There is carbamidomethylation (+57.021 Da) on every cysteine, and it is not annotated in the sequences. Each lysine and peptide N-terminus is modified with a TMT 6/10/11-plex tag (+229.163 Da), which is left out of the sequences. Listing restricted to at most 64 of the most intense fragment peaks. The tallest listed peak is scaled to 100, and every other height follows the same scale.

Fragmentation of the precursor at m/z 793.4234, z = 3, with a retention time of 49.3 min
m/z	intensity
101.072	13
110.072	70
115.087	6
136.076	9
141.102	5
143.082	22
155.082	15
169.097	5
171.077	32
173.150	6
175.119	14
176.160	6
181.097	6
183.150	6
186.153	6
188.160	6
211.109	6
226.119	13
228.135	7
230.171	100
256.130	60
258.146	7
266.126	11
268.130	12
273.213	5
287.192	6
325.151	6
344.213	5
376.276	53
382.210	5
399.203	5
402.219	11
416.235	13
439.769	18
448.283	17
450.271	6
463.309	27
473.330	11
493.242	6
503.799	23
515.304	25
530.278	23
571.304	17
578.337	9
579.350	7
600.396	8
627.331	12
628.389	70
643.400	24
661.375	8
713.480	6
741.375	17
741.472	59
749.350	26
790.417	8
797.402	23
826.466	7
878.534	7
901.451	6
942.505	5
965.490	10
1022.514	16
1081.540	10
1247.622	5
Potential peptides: {"GEVLIHQVQYQEM[Oxidation]DSK": 0.99}
Error: +5.5 ppm | Intensity explained: 51% | Bond coverage: 10 of 15 | Protein: Scavenger receptor cysteine-rich type 1 protein M130 (Cd163, Q2VLH6) | Location: 1082-1097 | Neutral mass: 2377.248 Da | Residues whose order the peaks leave open: V8-M13
Matched peaks:
- 101.072: Q immonium
- 110.072: H immonium
- 136.076: Y immonium
- 230.171: cleaved tag
- 287.192: b1+
- 376.276: y1+
- 416.235: b2+
- 439.769: b6++
- 463.309: y2+
- 503.799: b7++
- 515.304: b3+
- 578.337: y3+
- 600.396: a4+
- 628.389: b4+
- 661.375: y4-CH4SO+
- 713.480: a5+
- 741.472: b5+
- 790.417: y5-CH4SO+
- 878.534: b6+
- 1081.540: y7-CH4SO+

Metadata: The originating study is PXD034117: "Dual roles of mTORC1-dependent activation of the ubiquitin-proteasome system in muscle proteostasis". Taxon: Mus musculus. Sample details: material: skeletal muscle. Digestion of the proteins employed trypsin. What were the spectra measured on? Q Exactive HF.